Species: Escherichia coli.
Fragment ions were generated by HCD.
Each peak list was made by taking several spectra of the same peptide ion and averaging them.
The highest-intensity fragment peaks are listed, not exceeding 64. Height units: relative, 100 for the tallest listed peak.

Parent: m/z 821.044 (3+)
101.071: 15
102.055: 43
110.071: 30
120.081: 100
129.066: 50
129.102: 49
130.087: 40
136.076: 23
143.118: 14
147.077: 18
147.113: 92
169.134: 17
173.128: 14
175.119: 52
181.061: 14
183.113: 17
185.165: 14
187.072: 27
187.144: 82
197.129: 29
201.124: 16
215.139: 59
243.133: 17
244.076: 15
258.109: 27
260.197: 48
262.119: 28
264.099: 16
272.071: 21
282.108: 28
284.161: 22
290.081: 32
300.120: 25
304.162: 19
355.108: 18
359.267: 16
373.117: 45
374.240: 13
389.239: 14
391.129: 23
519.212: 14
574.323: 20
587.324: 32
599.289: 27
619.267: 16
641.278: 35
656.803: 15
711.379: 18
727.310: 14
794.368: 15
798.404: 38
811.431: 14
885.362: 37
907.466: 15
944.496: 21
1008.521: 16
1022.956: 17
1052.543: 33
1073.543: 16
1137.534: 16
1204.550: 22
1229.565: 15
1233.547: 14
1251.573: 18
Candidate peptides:
- AGEEFTIDVTFPEEYHAENLK, carrying a sodium ion in place of a proton (+21.982 Da) at an undetermined site (prob. 90%)
Protein match: Trigger factor (tig, P0A850) | Protein positions: 207-227 | Species: Escherichia coli
Annotation:
101.071  a2
102.055  imm. E
110.071  imm. H
120.081  imm. F
129.066  b2
129.102  y1-H2O
130.087  y1-NH3
136.076  imm. Y
147.113  y1
258.109  b3
260.197  y2
374.240  y3
574.323  y5
711.379  y6
1233.547  y10-H2O
1251.573  y10